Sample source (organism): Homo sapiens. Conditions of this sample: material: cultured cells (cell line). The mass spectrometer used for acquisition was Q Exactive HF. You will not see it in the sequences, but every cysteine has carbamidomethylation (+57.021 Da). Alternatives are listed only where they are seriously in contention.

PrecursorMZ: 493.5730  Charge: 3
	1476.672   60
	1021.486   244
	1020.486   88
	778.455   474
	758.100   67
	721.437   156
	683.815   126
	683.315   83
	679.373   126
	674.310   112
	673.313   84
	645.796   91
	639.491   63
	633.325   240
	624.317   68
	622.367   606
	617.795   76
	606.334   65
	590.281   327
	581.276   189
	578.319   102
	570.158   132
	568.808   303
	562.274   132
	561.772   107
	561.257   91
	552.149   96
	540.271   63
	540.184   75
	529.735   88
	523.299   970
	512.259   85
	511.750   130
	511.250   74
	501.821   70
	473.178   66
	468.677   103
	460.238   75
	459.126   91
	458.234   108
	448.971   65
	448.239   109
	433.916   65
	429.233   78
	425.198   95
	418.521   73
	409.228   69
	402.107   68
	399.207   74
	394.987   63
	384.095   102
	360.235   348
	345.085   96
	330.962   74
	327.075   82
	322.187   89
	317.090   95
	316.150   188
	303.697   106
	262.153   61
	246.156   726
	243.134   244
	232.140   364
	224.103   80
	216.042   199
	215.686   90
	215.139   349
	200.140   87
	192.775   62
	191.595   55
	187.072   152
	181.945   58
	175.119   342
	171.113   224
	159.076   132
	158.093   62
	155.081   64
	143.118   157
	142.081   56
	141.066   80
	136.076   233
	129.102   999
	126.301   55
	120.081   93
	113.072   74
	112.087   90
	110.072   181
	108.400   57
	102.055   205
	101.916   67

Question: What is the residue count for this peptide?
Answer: 13 residues.

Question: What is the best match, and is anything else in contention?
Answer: IGEGTY(ph)GVVYKGR - secure

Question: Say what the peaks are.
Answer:
523.299: y4
622.367: y5
778.455: y7
232.140: y2
360.235: y3
175.119: y1
590.281: y10^2
1021.486: y8
136.076: imm Y
171.113: b2
102.055: imm E
216.042: imm Y(ph)
581.276: y10-H2O^2
143.118: a2
721.437: y6
562.274: y9^2 13C
683.815: y12^2 13C
674.310: y12-H2O^2
561.772: y9^2
384.095: internal GTY(ph)-H2O
459.126: internal GTY(ph)G
645.796: y11-H2O^2
112.087: imm R-NH3
683.315: y12^2
511.250: y8^2
402.107: internal GTY(ph)
158.093: y1-NH3
262.153: y4^2

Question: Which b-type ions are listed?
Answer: b2.

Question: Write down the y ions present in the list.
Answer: y1, y2, y3, y4, y5, y6, y7, y8, y9, y10 and y12.

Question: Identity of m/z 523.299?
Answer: It is y4 at m/z 523.299: the last 4 residues (YKGR), charge 1+.